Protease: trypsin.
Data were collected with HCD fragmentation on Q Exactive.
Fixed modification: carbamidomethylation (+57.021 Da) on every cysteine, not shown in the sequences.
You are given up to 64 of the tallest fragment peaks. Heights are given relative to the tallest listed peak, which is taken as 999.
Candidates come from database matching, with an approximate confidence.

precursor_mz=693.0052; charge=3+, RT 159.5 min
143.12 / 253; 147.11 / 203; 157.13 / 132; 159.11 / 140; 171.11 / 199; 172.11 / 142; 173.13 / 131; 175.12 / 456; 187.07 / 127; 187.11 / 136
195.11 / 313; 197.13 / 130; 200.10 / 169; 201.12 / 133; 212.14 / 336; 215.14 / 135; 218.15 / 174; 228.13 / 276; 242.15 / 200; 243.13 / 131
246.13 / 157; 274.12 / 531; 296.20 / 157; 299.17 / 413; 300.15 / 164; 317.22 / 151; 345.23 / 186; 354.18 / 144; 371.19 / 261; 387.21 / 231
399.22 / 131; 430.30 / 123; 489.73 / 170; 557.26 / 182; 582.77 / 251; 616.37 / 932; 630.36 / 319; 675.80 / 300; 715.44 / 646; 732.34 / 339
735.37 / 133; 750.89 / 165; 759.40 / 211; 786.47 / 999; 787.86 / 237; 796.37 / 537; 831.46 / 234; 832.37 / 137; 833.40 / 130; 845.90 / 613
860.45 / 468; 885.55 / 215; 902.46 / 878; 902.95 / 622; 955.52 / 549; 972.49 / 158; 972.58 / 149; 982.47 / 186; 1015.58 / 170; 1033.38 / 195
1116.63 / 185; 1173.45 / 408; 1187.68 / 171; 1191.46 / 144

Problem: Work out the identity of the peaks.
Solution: 175.12 y1 | 246.13 a2 | 274.12 b2 | 300.15 int(IAD) | 371.19 int(IADA) | 387.21 b3 | 489.73 y7++ | 582.77 y9++ | 675.80 y11++ | 732.34 y12++ | 735.37 b13++ | 787.86 y13-NH3++ | 796.37 y13++ | 845.90 y14++ | 982.47 y16++

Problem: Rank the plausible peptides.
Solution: LCLVQIADADDRVCCIR, 99%

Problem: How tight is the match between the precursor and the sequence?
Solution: By calculation the m/z is 693.0044, which means an error of +1.1 ppm.

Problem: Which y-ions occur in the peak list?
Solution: y1, y7, y9, y11, y12, y13, y14 and y16.

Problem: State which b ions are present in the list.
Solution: b2, b3 and b13.

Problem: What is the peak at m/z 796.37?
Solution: m/z 796.37, ion y13++, the last 13 residues (QIADADDRVCCIR), charge 2+.